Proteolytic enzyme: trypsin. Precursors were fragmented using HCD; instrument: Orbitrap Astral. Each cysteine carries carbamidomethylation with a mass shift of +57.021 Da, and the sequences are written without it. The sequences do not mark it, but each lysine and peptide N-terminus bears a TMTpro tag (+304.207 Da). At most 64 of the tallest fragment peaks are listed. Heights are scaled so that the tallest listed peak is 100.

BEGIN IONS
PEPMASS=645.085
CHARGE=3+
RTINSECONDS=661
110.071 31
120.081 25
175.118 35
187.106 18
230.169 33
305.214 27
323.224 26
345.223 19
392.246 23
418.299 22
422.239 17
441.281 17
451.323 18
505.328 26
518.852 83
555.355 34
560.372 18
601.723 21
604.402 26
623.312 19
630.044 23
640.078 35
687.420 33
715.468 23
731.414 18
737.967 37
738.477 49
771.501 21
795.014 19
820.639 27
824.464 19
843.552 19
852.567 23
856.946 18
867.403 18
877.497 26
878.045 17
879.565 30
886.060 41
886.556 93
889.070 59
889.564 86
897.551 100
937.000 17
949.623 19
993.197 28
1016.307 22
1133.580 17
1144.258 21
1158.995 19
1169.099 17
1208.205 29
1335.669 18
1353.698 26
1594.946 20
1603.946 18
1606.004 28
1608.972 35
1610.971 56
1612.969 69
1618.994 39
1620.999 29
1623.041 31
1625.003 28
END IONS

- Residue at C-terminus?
  Arginine, R.

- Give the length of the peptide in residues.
  Residue count: 12.

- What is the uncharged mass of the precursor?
  Evaluating 3 × (m/z − 1.00728) gives 1932.233 Da.

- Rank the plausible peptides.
  SLVKPITQLLGR [0.99]

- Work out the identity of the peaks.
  {"y1+ +R": 175.118, "y3+ +LG": 345.223, "y6+ +TQL": 687.420, "y8+ +PI": 897.551, "y11++ +LVK": 771.501, "b1+ +S": 392.246, "b2+ +L": 505.328, "b3+ +V": 604.402, "b4++ +K": 518.852, "b8++": 738.477, "b9++ +L": 795.014, "y4-NH3+": 441.281, "whole tag": 305.214}

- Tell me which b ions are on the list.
  b1, b2, b3, b4, b8 and b9.